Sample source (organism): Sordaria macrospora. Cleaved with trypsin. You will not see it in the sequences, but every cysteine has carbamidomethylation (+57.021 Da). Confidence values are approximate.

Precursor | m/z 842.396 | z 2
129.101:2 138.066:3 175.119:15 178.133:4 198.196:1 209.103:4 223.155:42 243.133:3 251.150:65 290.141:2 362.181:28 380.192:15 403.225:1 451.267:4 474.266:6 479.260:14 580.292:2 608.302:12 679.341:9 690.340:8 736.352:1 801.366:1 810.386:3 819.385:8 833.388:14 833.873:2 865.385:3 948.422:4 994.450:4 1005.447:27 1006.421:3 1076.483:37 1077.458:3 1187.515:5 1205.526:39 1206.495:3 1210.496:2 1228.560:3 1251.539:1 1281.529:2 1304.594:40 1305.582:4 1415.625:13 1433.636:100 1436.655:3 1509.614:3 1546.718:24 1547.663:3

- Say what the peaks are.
  175.119 (y1), 223.155 (a2), 243.133 (int. LE), 251.150 (b2), 362.181 (b3-H2O), 380.192 (b3), 403.225 (y3), 451.267 (a4), 474.266 (y4), 479.260 (b4), 608.302 (b5), 679.341 (b6), 690.340 (y6), 801.366 (y7-H2O), 819.385 (y7), 833.388 (parent-H2O²⁺), 833.873 (parent-NH3²⁺), 948.422 (y8), 994.450 (b9), 1005.447 (y9), 1076.483 (y10), 1187.515 (y11-H2O), 1205.526 (y11), 1304.594 (y12), 1415.625 (y13-H2O), 1433.636 (y13), 1546.718 (y14)

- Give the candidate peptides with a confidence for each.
  HLEVEAGEESEALDR, probability 99%

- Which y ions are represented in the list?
  y1, y3, y4, y6, y7, y8, y9, y10, y11, y12, y13 and y14.